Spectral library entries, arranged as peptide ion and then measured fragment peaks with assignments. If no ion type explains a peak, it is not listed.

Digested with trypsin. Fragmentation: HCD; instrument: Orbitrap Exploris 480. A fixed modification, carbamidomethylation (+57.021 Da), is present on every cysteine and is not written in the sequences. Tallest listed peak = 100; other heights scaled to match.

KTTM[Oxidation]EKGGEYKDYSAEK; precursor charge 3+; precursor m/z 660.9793
<pre>
mz:101.107 ab:8 = a1
mz:102.055 ab:9 = imm. E
mz:129.102 ab:100 = y1-H2O
mz:130.086 ab:12 = y1-NH3
mz:147.113 ab:22 = y1
mz:258.144 ab:6 = y2-H2O
mz:502.238 ab:9 = y8++
mz:597.282 ab:11 = y5
mz:639.644 ab:21 = parent-CH4SO+++
mz:654.980 ab:14 = parent-H2O+++
mz:655.304 ab:40 = parent-NH3+++
mz:712.319 ab:10 = y6
mz:817.863 ab:8 = b14++
mz:840.406 ab:7 = y7
mz:844.391 ab:7 = b15-H2O++
mz:853.387 ab:6 = b15++
mz:853.884 ab:7 = b15++ M+1
mz:876.389 ab:7 = y15++
mz:876.883 ab:8 = y15++ M+1
mz:917.913 ab:11 = b16++
mz:926.915 ab:19 = y16++
mz:1003.471 ab:7 = y8
</pre>
Estimated confidence: 99%

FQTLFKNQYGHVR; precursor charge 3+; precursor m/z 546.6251
<pre>
mz:101.071 ab:3 = imm. Q
mz:120.081 ab:100 = imm. F
mz:136.076 ab:5 = imm. Y
mz:175.119 ab:7 = y1
mz:187.144 ab:10 = int. TL-CO
mz:215.139 ab:8 = int. TL
mz:248.140 ab:8 = a2
mz:258.123 ab:2 = b2-H2O
mz:259.108 ab:12 = b2-NH3
mz:274.187 ab:3 = y2
mz:276.134 ab:26 = b2
mz:276.171 ab:7 = int. FK
mz:359.173 ab:3 = b3-H2O
mz:377.183 ab:4 = b3
mz:411.247 ab:3 = y3
mz:437.220 ab:2 = y7++
mz:468.268 ab:16 = y4
mz:492.755 ab:4 = y8-NH3++
mz:501.268 ab:14 = y8++
mz:540.615 ab:6 = parent-H2O+++
mz:566.293 ab:4 = y9-NH3++
mz:574.802 ab:27 = y9++
mz:622.833 ab:2 = y10-NH3++
mz:631.338 ab:25 = y5
mz:672.860 ab:3 = y11-H2O++
mz:673.356 ab:10 = y11-NH3++
mz:681.867 ab:68 = y11++
mz:736.892 ab:5 = y12-H2O++
mz:737.386 ab:19 = y12-NH3++
mz:742.364 ab:2 = y6-NH3
mz:745.895 ab:5 = y12++
mz:759.392 ab:10 = y6
mz:856.409 ab:3 = y7-NH3
mz:873.434 ab:26 = y7
mz:1001.526 ab:9 = y8
mz:1148.596 ab:7 = y9
</pre>
Estimated confidence: 99%